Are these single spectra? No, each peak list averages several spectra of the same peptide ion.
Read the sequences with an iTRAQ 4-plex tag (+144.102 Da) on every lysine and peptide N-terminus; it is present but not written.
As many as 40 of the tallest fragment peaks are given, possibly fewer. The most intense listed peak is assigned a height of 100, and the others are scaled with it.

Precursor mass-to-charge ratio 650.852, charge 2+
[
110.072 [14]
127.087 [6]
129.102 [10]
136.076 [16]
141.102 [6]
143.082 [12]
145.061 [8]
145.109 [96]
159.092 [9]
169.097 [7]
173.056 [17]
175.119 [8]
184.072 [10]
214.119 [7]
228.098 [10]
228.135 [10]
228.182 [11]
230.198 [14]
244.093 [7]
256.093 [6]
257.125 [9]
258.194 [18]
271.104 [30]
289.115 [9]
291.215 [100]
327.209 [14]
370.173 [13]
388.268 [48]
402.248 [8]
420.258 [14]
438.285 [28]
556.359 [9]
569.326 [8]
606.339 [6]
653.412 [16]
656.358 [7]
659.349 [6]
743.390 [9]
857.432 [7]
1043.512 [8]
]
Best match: IWNSSMFK, probability 99%
PTMs: only the fixed ones | Elemental formula: C55[13C]6H93N13[15N]2O14S | Theoretical neutral mass: 1299.6889 Da | Cleavages seen: 7 of 7
Marked peaks: 145.109 [intact tag]; 159.092 [imm(W)]; 230.198 [a1]; 258.194 [b1]; 271.104 [internal NSS-H2O]; 289.115 [internal NSS]; 291.215 [y1]; 438.285 [y2]; 569.326 [y3]; 656.358 [y4]; 743.390 [y5]; 857.432 [y6]; 1043.512 [y7]

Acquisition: The specimen is from Plasmodium falciparum. MS/MS fragmentation: HCD.